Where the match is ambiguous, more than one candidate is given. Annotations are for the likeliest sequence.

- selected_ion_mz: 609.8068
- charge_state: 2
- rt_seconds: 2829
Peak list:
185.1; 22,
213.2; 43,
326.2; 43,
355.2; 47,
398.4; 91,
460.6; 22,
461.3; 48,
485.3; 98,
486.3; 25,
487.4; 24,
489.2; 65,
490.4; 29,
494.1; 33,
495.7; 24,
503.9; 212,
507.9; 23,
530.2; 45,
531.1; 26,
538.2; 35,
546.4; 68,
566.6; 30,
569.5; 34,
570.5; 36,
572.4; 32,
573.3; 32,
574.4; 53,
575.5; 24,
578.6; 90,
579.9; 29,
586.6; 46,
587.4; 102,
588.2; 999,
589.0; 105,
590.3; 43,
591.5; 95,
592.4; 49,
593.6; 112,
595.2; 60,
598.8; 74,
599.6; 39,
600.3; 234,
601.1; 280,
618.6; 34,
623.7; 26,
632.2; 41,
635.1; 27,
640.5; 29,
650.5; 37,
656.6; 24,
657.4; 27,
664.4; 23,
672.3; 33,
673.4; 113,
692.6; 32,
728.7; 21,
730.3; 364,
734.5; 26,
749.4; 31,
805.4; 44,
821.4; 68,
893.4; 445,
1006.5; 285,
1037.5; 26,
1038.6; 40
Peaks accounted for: 398.4 is y3 +GC[Carbamidomethyl]R[Label:13C(6)], 485.3 is y4 +S, 673.4 is y6 +GM, 730.3 is y7 +G, 893.4 is y8 +Y, 1006.5 is y9 +I, 503.9 is y9²⁺, 213.2 is b2 +LV, 326.2 is b3 +I, 546.4 is b5 +YG, 734.5 is b7 +GM, 821.4 is b8 +S, 1038.6 is b10 +GC[Carbamidomethyl], 185.1 is a2, 461.3 is a4, 601.1 is p-H2O²⁺, 486.3 is y4 iso1
Assignment: LVIYGGMSGC[Carbamidomethyl]R[Label:13C(6)], 0.99
Modified residues: carbamidomethylation on C10 and a heavy SILAC label on R11
Calculated monoisotopic mass: 1217.5992 Da
Precursor error: -0.1 ppm
Share of listed intensity explained: 42%
Bonds covered: 7 of 10
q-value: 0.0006
Source protein: Host cell factor 1 (Hcfc1, Q61191)
Location: 218-228
Species: Mus musculus
Precursor neutral mass: 1217.599 Da
Residues the ladder does not order: L1-V2, G6-M7, G9-C10

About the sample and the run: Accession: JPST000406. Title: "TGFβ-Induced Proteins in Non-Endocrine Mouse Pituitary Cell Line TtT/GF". Organism(s): Mus musculus. The sample: strain: TtT/GF; material: cultured cells; silac mix: vehicle (light) and SB431542 TGFβ receptor I inhibitor (heavy); fraction: fraction 14. Protein digestion was performed with trypsin. The instrument in this experiment was LTQ Orbitrap. Expect fragment mass errors of up to 0.5 m/z.